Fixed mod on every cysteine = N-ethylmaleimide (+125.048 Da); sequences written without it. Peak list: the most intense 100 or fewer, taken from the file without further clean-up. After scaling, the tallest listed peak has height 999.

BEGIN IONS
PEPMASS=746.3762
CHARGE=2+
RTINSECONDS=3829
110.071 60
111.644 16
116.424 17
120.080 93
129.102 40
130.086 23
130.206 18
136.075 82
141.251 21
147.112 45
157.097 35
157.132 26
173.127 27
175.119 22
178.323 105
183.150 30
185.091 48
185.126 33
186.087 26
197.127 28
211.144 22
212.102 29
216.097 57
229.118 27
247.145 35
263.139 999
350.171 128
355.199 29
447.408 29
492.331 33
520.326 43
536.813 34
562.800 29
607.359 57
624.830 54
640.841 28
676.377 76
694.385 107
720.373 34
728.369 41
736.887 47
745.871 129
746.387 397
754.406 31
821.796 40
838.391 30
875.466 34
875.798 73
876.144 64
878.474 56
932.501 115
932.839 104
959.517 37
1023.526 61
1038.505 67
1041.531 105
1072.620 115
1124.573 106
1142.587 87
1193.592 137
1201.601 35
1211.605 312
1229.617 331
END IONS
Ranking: {"GVLIHSSPSYTSPF": "confident, 99%"}
Modifications: none; Theoretical neutral mass: 1490.7405 Da; Bond coverage: 8 of 13; Precursor neutral mass: 1490.738 Da; Order not shown by the fragments: G1-V2, L3-H5, P8-S9, P13-F14
Marked peaks: 263.139 -> y2, 350.171 -> y3, 157.097 -> b2, 520.326 -> b5, 607.359 -> b6, 694.385 -> b7, 878.474 -> b9, 1041.531 -> b10, 1142.587 -> b11, 1229.617 -> b12, 676.377 -> b7-H2O, 1023.526 -> b10-H2O, 1124.573 -> b11-H2O, 1211.605 -> b12-H2O, 129.102 -> a2, 492.331 -> a5, 185.091 -> internal SP, 110.071 -> immonium H, 120.080 -> immonium F, 136.075 -> immonium Y

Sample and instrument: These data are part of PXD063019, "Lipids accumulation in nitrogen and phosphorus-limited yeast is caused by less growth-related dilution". Organisms in this study: Yarrowia lipolytica and Rhodotorula toruloides. Digest: trypsin. The fragments were produced by HCD.